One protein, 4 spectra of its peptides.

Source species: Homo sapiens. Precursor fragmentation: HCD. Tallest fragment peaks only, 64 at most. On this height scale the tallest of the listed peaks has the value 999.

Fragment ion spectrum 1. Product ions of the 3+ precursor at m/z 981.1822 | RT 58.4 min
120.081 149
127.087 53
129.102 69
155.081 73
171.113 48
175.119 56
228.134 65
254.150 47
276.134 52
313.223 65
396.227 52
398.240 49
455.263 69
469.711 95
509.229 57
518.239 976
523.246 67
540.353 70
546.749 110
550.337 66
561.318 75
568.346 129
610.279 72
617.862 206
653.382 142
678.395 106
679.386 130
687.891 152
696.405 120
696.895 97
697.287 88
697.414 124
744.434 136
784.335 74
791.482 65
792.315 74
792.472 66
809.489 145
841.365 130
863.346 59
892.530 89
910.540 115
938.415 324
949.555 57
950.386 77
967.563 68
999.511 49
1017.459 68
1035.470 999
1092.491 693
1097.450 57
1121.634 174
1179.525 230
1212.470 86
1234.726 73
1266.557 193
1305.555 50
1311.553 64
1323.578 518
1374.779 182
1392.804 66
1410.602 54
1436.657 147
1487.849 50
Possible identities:
  LGGLGGLGALTGPGLASLLGSSGPPGSSSSSSSR (99%)
Ion assignments:
1035.470,y11
518.239,y11(2+)
1092.491,y12
1323.578,y15
938.415,y10
1179.525,y13
1266.557,y14
1374.779,b17-H2O
1121.634,b14
1436.657,y16
809.489,b10
841.365,y9
568.346,b7
696.405,b9
910.540,b11
546.749,y12(2+)
678.395,b9-H2O
469.711,y10(2+)
892.530,b11-H2O
155.081,int. GP
1234.726,b15
610.279,y6
540.353,a7
455.263,b6
1017.459,y11-H2O
967.563,b12
523.246,y5
550.337,b7-H2O
791.482,b10-H2O
228.134,b3
949.555,b12-H2O
509.229,y11-H2O(2+)
175.119,y1
127.087,int. GP-CO
1487.849,b18-H2O
398.240,b5
171.113,b2

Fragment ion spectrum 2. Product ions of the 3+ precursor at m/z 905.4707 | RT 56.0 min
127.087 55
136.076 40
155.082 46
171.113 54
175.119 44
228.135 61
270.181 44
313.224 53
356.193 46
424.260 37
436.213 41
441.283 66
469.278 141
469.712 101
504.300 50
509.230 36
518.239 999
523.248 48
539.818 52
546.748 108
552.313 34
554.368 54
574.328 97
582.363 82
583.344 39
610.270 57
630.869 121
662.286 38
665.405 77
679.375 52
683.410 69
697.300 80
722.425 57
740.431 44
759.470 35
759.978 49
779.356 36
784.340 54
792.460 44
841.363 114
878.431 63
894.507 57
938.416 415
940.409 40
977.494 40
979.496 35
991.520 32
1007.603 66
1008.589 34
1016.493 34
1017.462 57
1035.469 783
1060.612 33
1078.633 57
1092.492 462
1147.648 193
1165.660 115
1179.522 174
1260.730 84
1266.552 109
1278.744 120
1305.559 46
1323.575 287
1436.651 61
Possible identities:
  LGGLGALTGPGLASLLGSSGPPGSSSSSSSR (99%)
Ion assignments:
518.239,y11(2+)
1035.469,y11
1092.492,y12
938.416,y10
1323.575,y15
1147.648,b14-H2O
1179.522,y13
469.278,b6
1278.744,b15
1165.660,b14
841.363,y9
1266.552,y14
546.748,y12(2+)
469.712,y10(2+)
1260.730,b15-H2O
582.363,b7
697.300,y7
665.405,b8-H2O
683.410,b8
441.283,a6
1007.603,b12
1436.651,y16
228.135,b3
722.425,b9-H2O
610.270,y6
1078.633,b13
894.507,b11
1017.462,y11-H2O
127.087,int. GP-CO
554.368,a7
171.113,b2
784.340,y8
523.248,y5
155.082,int. GP
1305.559,y15-H2O
175.119,y1
740.431,b9
436.213,y4
662.286,y15(2+)
509.230,y11-H2O(2+)
1016.493,y23(2+)
1060.612,b13-H2O

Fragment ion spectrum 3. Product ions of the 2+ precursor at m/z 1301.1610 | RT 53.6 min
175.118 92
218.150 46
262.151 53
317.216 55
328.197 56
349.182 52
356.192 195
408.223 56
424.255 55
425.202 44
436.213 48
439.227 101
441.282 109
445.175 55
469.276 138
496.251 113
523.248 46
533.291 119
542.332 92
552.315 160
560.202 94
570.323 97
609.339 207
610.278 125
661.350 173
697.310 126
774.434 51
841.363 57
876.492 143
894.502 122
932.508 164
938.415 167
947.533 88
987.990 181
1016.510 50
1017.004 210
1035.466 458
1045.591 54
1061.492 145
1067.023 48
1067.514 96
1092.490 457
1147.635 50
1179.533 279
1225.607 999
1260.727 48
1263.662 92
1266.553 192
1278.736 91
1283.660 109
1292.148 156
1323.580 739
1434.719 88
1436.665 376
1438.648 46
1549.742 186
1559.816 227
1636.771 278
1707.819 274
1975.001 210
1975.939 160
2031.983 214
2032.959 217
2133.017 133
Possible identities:
  GGLGALTGPGLASLLGSSGPPGSSSSSSSR (99%)
Ion assignments:
1323.580,y15
1035.466,y11
1092.490,y12
1436.665,y16
1179.533,y13
1636.771,y18
1707.819,y19
2031.983,y23
609.339,b8-H2O
356.192,b5
1266.553,y14
1549.742,y17
987.990,y22(2+)
938.415,y10
552.315,b7-H2O
1292.148,parent-H2O(2+)
876.492,b11-H2O
469.276,b6
2133.017,y24
697.310,y7
610.278,y6
894.502,b11
441.282,a6
570.323,b7
542.332,a7
175.118,y1
1278.736,b15
947.533,b12-H2O
841.363,y9
328.197,a5
262.151,y2
349.182,y3
1016.510,y23(2+)
1147.635,b14-H2O
1067.023,y24(2+)
1260.727,b15-H2O
436.213,y4
523.248,y5

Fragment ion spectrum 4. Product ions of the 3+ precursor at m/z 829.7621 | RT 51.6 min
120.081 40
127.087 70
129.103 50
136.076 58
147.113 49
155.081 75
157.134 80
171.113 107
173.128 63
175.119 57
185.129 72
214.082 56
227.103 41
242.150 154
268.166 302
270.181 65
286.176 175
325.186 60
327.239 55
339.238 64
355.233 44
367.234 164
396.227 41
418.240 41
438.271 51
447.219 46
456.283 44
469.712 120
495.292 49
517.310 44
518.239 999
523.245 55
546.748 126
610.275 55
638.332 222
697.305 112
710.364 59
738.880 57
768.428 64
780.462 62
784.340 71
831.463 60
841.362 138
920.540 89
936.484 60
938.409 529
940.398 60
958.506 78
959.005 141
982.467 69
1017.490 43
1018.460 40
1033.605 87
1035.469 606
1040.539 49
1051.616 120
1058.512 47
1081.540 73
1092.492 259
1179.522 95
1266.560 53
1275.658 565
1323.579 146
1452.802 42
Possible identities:
  LGALTGPGLASLLGSSGPPGSSSSSSSR (99%)
Ion assignments:
518.239,y11(2+)
1035.469,y11
938.409,y10
268.166,int. PGL
1092.492,y12
286.176,int. ALT
242.150,b3
1323.579,y15
841.362,y9
546.748,y12(2+)
1051.616,b12
469.712,y10(2+)
697.305,y7
171.113,b2
1179.522,y13
1033.605,b12-H2O
157.134,int. AL-CO
155.081,int. GP
185.129,int. AL
784.340,y8
127.087,int. GP-CO
780.462,b9
325.186,int. GPGL
175.119,y1
523.245,y5
327.239,a4
610.275,y6
1266.560,y14
438.271,b5-H2O
495.292,b6-H2O
1058.512,y24-NH3(2+)
355.233,b4
456.283,b5
1452.802,b17

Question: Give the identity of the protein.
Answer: Proteasomal ubiquitin receptor ADRM1 (ADRM1, Q16186).

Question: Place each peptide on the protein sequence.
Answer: LGGLGGLGALTGPGLASLLGSSGPPGSSSSSSSR (177-210), LGGLGALTGPGLASLLGSSGPPGSSSSSSSR (180-210), GGLGALTGPGLASLLGSSGPPGSSSSSSSR (181-210), LGALTGPGLASLLGSSGPPGSSSSSSSR (183-210).

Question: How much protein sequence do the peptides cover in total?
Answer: covered=34; length=407 residues; coverage=8%